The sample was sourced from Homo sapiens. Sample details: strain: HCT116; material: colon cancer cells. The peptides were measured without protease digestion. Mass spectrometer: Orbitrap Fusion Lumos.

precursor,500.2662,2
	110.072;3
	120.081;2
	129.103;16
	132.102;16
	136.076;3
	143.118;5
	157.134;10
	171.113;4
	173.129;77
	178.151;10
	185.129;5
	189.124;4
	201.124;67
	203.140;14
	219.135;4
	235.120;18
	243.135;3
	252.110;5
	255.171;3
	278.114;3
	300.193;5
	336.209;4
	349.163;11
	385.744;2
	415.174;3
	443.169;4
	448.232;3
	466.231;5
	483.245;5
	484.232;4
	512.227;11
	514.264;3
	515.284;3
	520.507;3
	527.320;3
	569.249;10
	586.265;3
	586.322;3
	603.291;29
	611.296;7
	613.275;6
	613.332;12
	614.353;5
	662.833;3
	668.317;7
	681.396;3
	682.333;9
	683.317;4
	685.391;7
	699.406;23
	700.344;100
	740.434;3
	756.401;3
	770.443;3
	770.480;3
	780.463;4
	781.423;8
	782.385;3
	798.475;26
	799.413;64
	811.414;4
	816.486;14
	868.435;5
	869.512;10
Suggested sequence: SLVPHNYGL
Assignment confidence: 99%
Modifications: none; Molecular formula: C46H70N12O13; Share of listed intensity explained: 64%; Protein: Protein Niban 2 (NIBAN2, Q96TA1); Residues: 90-98; Species: Homo sapiens; Precursor neutral mass: 998.518 Da; Residues whose order the peaks leave open: S1-L2, N6-Y7
Assignments: {"110.072": "Imm-H", "132.102": "y1", "136.076": "Imm-Y", "171.113": "y2-H2O", "173.129": "a2", "189.124": "y2", "201.124": "b2", "235.120": "int. PH", "252.110": "int. HN", "278.114": "int. NY", "300.193": "b3", "349.163": "int. PHN", "415.174": "int. HNY", "448.232": "int. VPHN", "466.231": "y4", "512.227": "int. PHNY", "569.249": "int. PHNYG", "586.265": "y5-NH3", "603.291": "y5", "683.317": "y6-NH3", "700.344": "y6", "782.385": "y7-NH3", "799.413": "y7", "811.414": "b7", "868.435": "b8"}
Probable co-eluting peptide: ALSKEGIVAL, charge 2, m/z 500.81; its peaks: b2 185.129, y2 203.140, b6 586.322, b7 699.406, b8 798.475, y8 816.486, b9 869.512